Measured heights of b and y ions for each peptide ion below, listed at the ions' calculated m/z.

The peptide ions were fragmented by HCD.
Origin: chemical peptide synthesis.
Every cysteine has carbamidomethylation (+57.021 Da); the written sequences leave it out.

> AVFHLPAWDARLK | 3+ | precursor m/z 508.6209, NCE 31
147.113[10] [y1+]
171.113[29] [b2+]
244.171[25] [y4++]
260.197[4] [y2+]
284.666[3] [b5++]
301.685[9] [y5++]
318.181[2] [b3+]
333.192[6] [b6++]
394.724[19] [y6++]
416.298[5] [y3+]
430.243[3] [y7++]
455.240[26] [b4+]
461.750[3] [b8++]
478.769[37] [y8++]
487.335[53] [y4+]
519.264[2] [b9++]
535.311[33] [y9++]
568.324[66] [b5+]
602.362[100] [y5+]
603.841[26] [y10++]
632.833[6] [b11++]
665.377[7] [b6+]
677.375[54] [y11++]
689.375[3] [b12++]
726.909[6] [y12++]
736.414[46] [b7+]
788.441[37] [y6+]
859.478[14] [y7+]
956.531[90] [y8+]
1037.520[3] [b9+]
1069.615[15] [y9+]

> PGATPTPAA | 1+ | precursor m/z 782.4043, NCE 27
226.119[6] [b3+]
258.145[73] [y3+]
327.166[37] [b4+]
359.193[4] [y4+]
424.219[8] [b5+]
456.245[100] [y5+]
525.267[65] [b6+]
557.293[15] [y6+]
693.357[14] [b8+]

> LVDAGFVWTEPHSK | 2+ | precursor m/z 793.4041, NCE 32
147.113[6] [y1+]
213.160[27] [b2+]
234.145[9] [y2+]
328.187[41] [b3+]
371.204[8] [y3+]
399.224[4] [b4+]
442.717[1] [y7++]
456.245[7] [b5+]
468.257[100] [y4+]
492.251[1] [y8++]
594.296[1] [y10++]
597.299[13] [y5+]
603.314[18] [b6+]
629.814[3] [y11++]
687.328[4] [y12++]
698.347[33] [y6+]
702.382[5] [b7+]
736.862[2] [y13++]
884.426[82] [y7+]
888.461[3] [b8+]
983.495[48] [y8+]
989.509[1] [b9+]
1130.563[21] [y9+]
1187.584[38] [y10+]
1258.621[14] [y11+]
1373.648[38] [y12+]
1472.717[2] [y13+]

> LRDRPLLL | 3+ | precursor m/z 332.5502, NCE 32
132.102[87] [y1+]
245.186[3] [y2+]
270.192[10] [b2+]
271.164[39] [b4++]
319.690[49] [b5++]
376.232[100] [b6++]
385.219[24] [b3+]
432.774[11] [b7++]
541.320[9] [b4+]
638.373[16] [b5+]
751.457[21] [b6+]

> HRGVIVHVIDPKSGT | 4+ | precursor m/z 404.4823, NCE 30
120.066[6] [y1+]
147.587[2] [b2++]
176.098[1] [b3++]
177.087[2] [y2+]
225.632[1] [b4++]
245.137[4] [y5++]
264.119[1] [y3+]
267.161[18] [b7+++]
282.174[8] [b5++]
294.167[1] [b2+]
300.184[4] [b8+++]
302.650[1] [y6++]
331.708[17] [b6++]
337.879[1] [b9+++]
359.193[1] [y7++]
376.221[20] [b10+++]
389.224[2] [y11+++]
392.214[8] [y4+]
400.238[100] [b7++]
441.254[1] [y13+++]
449.772[17] [b8++]
451.270[1] [b12+++]
477.256[1] [y9++]
480.281[1] [b13+++]
489.267[62] [y5+]
493.288[1] [y14+++]
499.288[1] [b14+++]
506.314[2] [b9++]
563.341[13] [b5+]
563.828[13] [b10++]
604.294[9] [y6+]
612.354[1] [b11++]
662.410[58] [b6+]
717.378[5] [y7+]
799.469[3] [b7+]
816.446[1] [y8+]
1126.648[1] [b10+]

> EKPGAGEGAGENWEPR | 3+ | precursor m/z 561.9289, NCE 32
175.119[11] [y1+]
258.145[5] [b2+]
272.172[100] [y2+]
294.150[6] [y4++]
351.172[6] [y5++]
363.674[1] [b8++]
399.193[1] [b9++]
401.214[37] [y3+]
444.204[1] [y7++]
479.723[1] [y8++]
483.256[3] [b5+]
492.225[1] [b11++]
587.294[48] [y4+]
642.286[1] [b13++]
669.320[5] [b7+]
701.337[59] [y5+]
713.821[17] [y14++]
726.342[19] [b8+]
797.379[9] [b9+]
830.379[11] [y6+]
854.400[9] [b10+]
887.401[30] [y7+]
958.438[4] [y8+]
983.443[7] [b11+]
1015.459[8] [y9+]
1097.486[7] [b12+]
1201.523[2] [y11+]
1272.560[1] [y12+]
1283.565[1] [b13+]
1329.582[2] [y13+]

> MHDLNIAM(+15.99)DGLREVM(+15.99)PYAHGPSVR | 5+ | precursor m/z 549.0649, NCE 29
175.119[8] [y1+]
269.107[18] [b2+]
306.134[6] [b5++]
326.680[20] [y6++]
362.198[6] [y7++]
362.676[5] [b6++]
384.134[13] [b3+]
398.195[7] [b7++]
458.272[12] [y4+]
492.257[27] [y9++]
497.218[14] [b4+]
515.294[36] [y5+]
562.291[44] [y15+++]
600.633[61] [y16+++]
611.261[89] [b5+]
649.645[100] [y17+++]
673.324[67] [y18+++]
692.329[4] [b12++]
711.019[7] [y19+++]
724.345[57] [b6+]
795.382[13] [b7+]
900.446[5] [y16++]
983.506[15] [y9+]

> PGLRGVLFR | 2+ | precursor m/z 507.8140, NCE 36
155.081[15] [b2+]
175.119[100] [y1+]
268.166[7] [b3+]
290.682[4] [b6++]
322.187[4] [y2+]
347.224[2] [b7++]
424.267[7] [b4+]
430.777[5] [y7++]
435.271[5] [y3+]
459.288[6] [y8++]
534.340[2] [y4+]
580.357[12] [b6+]
591.361[29] [y5+]
693.441[26] [b7+]
840.509[17] [b8+]

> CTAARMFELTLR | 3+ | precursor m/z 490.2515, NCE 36
175.119[64] [y1+]
262.086[5] [b2+]
288.203[12] [y2+]
389.251[30] [y3+]
502.335[34] [y4+]
568.816[25] [y9++]
604.334[100] [y10++]
631.377[21] [y5+]
654.858[42] [y11++]
778.446[15] [y6+]
909.486[18] [y7+]

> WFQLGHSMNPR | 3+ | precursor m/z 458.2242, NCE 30
175.119[11] [y1+]
272.172[21] [y2+]
334.155[6] [b2+]
371.177[31] [y6++]
386.215[16] [y3+]
399.687[26] [y7++]
456.229[44] [y8++]
517.255[31] [y4+]
520.259[15] [y9++]
593.793[70] [y10++]
604.287[100] [y5+]
741.346[25] [y6+]
798.368[73] [y7+]
911.452[45] [y8+]
1039.510[1] [y9+]

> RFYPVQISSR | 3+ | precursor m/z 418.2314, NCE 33
175.119[20] [y1+]
231.637[1] [y4++]
262.151[3] [y2+]
282.650[3] [b4++]
304.177[10] [b2+]
349.183[28] [y3+]
462.267[35] [y4+]
467.240[100] [b3+]
564.293[2] [b4+]
590.326[32] [y5+]
663.361[18] [b5+]
689.394[3] [y6+]
791.420[5] [b6+]

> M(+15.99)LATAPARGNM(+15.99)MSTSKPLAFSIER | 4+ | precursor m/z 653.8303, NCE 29
175.119[15] [y1+]
261.127[52] [b2+]
332.164[28] [b3+]
433.212[3] [b4+]
466.764[18] [y8++]
504.278[7] [y4+]
530.811[8] [y9++]
574.327[3] [y10++]
647.661[11] [y17+++]
651.346[20] [y5+]
654.658[7] [b19+++]
668.367[4] [y12++]
672.339[4] [b7+]
703.681[42] [b20+++]
703.691[42] [y19+++]
722.383[27] [y6+]
727.370[25] [y20+++]
761.052[59] [y21+++]
770.387[3] [b22+++]
784.731[100] [y22+++]
807.405[6] [y14++]
822.426[17] [y23+++]
835.467[12] [y7+]
864.426[4] [y15++]
932.520[83] [y8+]
1055.033[4] [y19++]
1147.647[4] [y10+]